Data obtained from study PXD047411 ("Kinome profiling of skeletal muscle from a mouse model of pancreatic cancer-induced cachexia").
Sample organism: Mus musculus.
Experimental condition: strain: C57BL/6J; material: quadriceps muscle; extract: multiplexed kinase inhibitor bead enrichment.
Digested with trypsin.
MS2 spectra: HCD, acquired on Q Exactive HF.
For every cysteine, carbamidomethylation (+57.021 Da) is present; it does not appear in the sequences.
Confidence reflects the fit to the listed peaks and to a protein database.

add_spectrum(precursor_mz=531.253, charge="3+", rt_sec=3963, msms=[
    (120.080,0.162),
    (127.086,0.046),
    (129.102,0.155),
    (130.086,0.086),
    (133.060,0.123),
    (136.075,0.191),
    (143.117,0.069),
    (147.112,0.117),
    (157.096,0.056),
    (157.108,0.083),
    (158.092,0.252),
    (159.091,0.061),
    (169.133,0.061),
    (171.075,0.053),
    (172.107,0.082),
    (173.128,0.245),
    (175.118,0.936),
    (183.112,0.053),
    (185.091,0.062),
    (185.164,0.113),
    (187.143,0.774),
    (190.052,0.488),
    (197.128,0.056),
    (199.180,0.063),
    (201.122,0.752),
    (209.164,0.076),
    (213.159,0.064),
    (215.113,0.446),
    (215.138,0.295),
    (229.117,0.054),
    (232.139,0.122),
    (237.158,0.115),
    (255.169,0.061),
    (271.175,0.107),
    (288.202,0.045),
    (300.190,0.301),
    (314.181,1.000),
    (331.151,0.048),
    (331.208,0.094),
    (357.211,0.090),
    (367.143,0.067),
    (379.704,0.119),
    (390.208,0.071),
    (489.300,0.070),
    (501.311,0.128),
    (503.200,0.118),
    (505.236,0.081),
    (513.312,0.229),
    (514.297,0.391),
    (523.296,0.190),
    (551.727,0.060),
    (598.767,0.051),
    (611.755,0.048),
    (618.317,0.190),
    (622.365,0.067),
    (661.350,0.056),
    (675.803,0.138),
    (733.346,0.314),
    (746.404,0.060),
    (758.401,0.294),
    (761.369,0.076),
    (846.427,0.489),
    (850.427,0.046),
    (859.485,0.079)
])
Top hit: AGIGPPSDASNPVLMK and a calcium ion in place of two protons (+37.947 Da), position not fixed by the fragments (40%); else other (60%)
Identified fragments:
147.112  y_1
859.485  y_8
598.767  y_11^2+
675.803  y_13^2+
129.102  y_1-18
130.086  y_1-17